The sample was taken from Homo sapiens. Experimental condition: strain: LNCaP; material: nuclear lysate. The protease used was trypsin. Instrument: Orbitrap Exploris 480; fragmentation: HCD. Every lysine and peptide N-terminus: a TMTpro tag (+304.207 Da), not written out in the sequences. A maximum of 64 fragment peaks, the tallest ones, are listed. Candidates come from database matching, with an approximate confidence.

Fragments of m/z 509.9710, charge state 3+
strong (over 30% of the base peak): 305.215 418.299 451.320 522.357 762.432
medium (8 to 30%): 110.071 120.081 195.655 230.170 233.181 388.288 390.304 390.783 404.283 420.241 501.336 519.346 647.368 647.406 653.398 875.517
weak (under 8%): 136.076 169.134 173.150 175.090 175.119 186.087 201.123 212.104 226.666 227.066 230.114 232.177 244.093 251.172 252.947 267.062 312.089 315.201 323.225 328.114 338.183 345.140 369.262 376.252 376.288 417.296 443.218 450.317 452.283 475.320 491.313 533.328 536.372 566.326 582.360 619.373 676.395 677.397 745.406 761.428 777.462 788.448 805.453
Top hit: ITQDLMAK
How sure: 0.99
PTMs: only the fixed ones
Chemical formula: C55[13C]14H120N12[15N]4O19S
Calculated mass: 1526.8987 Da
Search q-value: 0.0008
Source protein: Splicing factor, suppressor of white-apricot homolog (SFSWAP, Q12872)
Taxon: Homo sapiens
Peak identities: b4 at 762.43, y2 at 522.36, y1 at 451.32, b1 at 418.30, cleaved tag at 305.22, b2 at 519.35, y3 at 653.40, a1 at 390.30, b2-H2O at 501.34, b5 at 875.52, b3 at 647.41, internal-QD at 244.09, internal-TQD at 345.14, internal-TQ-H2O at 212.10, b4-NH3 at 745.41, internal-TQ at 230.11